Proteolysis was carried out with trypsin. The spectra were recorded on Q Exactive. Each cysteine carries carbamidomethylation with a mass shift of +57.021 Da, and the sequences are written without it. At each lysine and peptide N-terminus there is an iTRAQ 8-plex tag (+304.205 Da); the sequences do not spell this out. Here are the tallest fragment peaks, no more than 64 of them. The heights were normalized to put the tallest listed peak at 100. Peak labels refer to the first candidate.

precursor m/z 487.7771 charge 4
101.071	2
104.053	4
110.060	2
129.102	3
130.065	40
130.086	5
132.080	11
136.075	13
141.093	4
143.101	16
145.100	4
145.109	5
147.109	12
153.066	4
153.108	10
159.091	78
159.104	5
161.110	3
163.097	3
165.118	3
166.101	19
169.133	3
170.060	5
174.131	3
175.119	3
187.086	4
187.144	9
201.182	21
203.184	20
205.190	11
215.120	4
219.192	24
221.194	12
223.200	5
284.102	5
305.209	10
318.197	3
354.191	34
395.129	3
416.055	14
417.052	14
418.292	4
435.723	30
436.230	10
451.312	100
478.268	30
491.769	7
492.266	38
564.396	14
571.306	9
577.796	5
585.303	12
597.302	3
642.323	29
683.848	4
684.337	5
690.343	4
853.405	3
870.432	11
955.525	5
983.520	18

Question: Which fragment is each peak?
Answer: 104.053 Imm-M, 136.075 Imm-Y, 159.091 Imm-W, 305.209 tag ion, 354.191 b3²⁺, 435.723 b4²⁺, 451.312 y1, 492.266 b5²⁺, 564.396 y2, 585.303 b6²⁺, 642.323 b7²⁺, 683.848 b8-H2O²⁺, 684.337 b8-NH3²⁺, 690.343 b3-NH3, 853.405 b4-NH3, 870.432 b4, 955.525 a5, 983.520 b5

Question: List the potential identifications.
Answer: MRDYIWNTLK
Reliability: 0.99